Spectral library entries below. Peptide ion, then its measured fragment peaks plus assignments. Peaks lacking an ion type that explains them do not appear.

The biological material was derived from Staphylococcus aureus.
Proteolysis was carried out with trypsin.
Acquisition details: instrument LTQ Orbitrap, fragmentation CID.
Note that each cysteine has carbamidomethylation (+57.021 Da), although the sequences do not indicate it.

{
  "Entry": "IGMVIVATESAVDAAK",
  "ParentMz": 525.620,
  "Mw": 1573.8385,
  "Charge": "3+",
  "data": [[302.15, 9, "b3"], [331.18, 9, "y7++"], [373.23, 8, "a4"], [389.17, 11, "internal ATES"], [401.22, 18, "b4"], [404.21, 37, "y4"], [437.22, 16, "y9-H2O++"], [446.22, 33, "y9++"], [472.74, 33, "y10-H2O++"], [481.74, 60, "y10++"], [503.28, 100, "y5"], [514.31, 44, "b5"], [519.62, 42, "p-H2O+++"], [574.32, 50, "y6"], [578.81, 31, "y12-H2O++"], [587.82, 11, "y12++"], [613.37, 97, "b6"], [628.35, 38, "y13-H2O++"], [661.35, 95, "y7"], [684.41, 40, "b7"], [693.87, 63, "y14-H2O++"], [722.38, 77, "y15-H2O++"], [767.45, 12, "b8-H2O"], [790.39, 25, "y8"], [891.44, 11, "y9"], [914.50, 11, "b9"], [944.47, 14, "y10-H2O"]]
}
Reliability: confident